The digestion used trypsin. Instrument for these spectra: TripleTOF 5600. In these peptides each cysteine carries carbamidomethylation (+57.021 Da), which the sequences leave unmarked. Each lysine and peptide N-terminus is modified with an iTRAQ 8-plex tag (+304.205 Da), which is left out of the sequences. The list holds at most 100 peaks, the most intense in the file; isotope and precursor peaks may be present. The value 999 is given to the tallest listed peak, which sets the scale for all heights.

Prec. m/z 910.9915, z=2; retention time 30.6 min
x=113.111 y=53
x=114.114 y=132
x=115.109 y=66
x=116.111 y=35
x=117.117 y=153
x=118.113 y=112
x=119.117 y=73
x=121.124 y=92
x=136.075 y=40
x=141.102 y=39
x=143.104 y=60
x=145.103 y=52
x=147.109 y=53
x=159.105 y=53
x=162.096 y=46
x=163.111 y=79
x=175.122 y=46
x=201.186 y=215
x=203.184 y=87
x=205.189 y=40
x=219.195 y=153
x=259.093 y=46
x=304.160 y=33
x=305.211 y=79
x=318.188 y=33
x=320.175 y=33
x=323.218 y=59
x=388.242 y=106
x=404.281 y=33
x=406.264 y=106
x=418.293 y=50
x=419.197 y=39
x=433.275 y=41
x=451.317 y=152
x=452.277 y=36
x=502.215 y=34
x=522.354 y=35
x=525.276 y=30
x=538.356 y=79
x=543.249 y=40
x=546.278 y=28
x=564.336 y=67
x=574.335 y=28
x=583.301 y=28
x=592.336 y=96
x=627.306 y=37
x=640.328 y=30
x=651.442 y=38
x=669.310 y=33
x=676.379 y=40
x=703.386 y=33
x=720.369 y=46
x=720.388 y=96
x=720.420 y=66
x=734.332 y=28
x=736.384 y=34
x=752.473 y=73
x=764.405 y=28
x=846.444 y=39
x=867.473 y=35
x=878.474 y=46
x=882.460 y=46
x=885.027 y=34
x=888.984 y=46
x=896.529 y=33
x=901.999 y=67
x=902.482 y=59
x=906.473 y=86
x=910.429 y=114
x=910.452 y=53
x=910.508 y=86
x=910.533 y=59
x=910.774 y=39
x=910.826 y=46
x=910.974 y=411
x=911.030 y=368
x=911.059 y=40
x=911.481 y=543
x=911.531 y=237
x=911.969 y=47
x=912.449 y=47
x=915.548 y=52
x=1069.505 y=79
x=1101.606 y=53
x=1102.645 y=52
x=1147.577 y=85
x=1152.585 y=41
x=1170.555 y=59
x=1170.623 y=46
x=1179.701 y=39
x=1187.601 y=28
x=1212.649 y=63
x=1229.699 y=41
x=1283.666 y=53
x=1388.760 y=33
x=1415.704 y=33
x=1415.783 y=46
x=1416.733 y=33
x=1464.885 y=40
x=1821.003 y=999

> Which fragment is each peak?
  451.317 y1 +K
  538.356 y2 +S
  651.442 y3 +I
  752.473 y4 +T
  915.548 y5 +Y
  1101.606 y6 +W
  1229.699 y7 +Q
  1415.783 y8 +W
  406.264 b1 +T
  592.336 b2 +W
  720.388 b3 +Q
  906.473 b4 +W
  1069.505 b5 +Y
  1170.555 b6 +T
  1283.666 b7 +I
  1212.649 y7-NH3
  574.335 b2-H2O
  703.386 b3-NH3
  1152.585 b6-H2O
  564.336 a2
  878.474 a4
  901.999 p-H2O++
  902.482 p-NH3++
  1821.003 p
  136.075 Y immonium
  305.211 tag ion
  113.111 tag reporter
  114.114 tag reporter
  115.109 tag reporter
  116.111 tag reporter
  117.117 tag reporter
  118.113 tag reporter
  119.117 tag reporter

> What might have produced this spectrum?
TWQWYTISK
Confidence: 0.99

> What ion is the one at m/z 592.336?
Peak m/z 592.336 -> b2: the first 2 residues (TW), charge 1+.

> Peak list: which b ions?
b1, b2, b3, b4, b5, b6 and b7.

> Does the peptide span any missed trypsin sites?
No missed cleavages.

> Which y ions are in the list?
y1, y2, y3, y4, y5, y6, y7 and y8.